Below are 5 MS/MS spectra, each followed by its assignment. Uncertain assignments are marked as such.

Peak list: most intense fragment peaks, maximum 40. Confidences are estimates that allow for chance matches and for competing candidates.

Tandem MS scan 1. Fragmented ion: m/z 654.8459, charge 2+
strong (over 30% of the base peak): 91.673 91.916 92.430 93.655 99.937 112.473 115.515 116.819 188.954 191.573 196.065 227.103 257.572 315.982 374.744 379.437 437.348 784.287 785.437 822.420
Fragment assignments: no ion series assigned
Shortlist: no reliable match

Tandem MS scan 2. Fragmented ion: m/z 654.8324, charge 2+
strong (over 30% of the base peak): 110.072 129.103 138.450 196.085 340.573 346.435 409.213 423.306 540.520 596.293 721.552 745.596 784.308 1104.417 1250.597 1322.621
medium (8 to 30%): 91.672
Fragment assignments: no ion series assigned
Shortlist: unidentified

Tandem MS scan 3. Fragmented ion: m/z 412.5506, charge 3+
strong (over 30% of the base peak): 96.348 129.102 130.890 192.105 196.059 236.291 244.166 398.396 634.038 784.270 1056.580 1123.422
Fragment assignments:
y2 +PK: 244.17
y1-H2O: 129.10
Shortlist:
1. KM(ox)STSNVLN(deam)PK, probability 20%
2. KM(ox)STSN(deam)VLNPK, probability 15%

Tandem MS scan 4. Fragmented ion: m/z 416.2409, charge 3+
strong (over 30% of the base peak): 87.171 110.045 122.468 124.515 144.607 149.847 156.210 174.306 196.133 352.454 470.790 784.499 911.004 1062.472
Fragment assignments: no ion series assigned
Shortlist: no confident match

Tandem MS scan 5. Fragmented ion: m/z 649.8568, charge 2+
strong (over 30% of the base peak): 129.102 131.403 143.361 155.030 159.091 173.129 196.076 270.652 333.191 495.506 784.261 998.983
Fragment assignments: no ion series assigned
Shortlist: no confident match

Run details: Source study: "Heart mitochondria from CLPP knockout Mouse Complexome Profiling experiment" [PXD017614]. The specimen is from Mus musculus. Protease: trypsin. Spectra from Q Exactive. The peak lists were processed by MaxQuant, which moves fragments of known charge to their 1+ m/z.